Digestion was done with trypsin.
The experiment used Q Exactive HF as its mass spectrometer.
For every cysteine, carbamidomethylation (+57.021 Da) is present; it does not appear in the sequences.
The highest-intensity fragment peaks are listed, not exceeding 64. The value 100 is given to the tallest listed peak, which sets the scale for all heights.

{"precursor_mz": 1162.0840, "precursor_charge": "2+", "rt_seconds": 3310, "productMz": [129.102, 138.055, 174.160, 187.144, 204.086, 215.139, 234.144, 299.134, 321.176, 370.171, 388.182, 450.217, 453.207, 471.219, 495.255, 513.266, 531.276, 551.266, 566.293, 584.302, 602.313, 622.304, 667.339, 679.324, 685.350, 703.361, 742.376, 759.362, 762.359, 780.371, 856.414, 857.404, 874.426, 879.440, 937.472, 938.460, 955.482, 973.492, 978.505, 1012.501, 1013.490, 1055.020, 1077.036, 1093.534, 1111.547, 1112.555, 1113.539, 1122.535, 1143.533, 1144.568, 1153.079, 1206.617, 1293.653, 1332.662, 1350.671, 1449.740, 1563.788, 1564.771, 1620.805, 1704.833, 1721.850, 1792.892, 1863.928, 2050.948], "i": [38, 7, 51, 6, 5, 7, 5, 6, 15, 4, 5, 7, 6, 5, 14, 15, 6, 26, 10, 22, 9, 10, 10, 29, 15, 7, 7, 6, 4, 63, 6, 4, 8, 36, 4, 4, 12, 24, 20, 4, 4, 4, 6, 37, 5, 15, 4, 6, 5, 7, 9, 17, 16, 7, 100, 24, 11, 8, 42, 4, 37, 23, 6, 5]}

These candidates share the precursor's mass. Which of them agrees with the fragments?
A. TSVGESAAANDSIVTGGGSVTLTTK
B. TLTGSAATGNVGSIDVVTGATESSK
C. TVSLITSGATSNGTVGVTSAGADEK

Select B (TLTGSAATGNVGSIDVVTGATESSK).

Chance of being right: 99%
Peaks accounted for:
y1-H2O	129.102
a2	187.144
b2	215.139
y2	234.144
y3	321.176
y4	450.217
b6-H2O	513.266
b6	531.276
y5	551.266
b7-H2O	584.302
b7	602.313
y6	622.304
y7	679.324
b8-H2O	685.350
b8	703.361
b9-H2O	742.376
y8-H2O	762.359
y8	780.371
b10-H2O	856.414
b10-NH3	857.404
b10	874.426
y9	879.440
b11-H2O	955.482
b11	973.492
y10	978.505
b12-H2O	1012.501
b12-NH3	1013.490
y23 2+	1055.020
y11	1093.534
precursor-H2O 2+	1153.079
y12	1206.617
y13	1293.653
y14-H2O	1332.662
y14	1350.671
y15	1449.740
y16	1563.788
y17	1620.805
y18-NH3	1704.833
y18	1721.850
y19	1792.892
y20	1863.928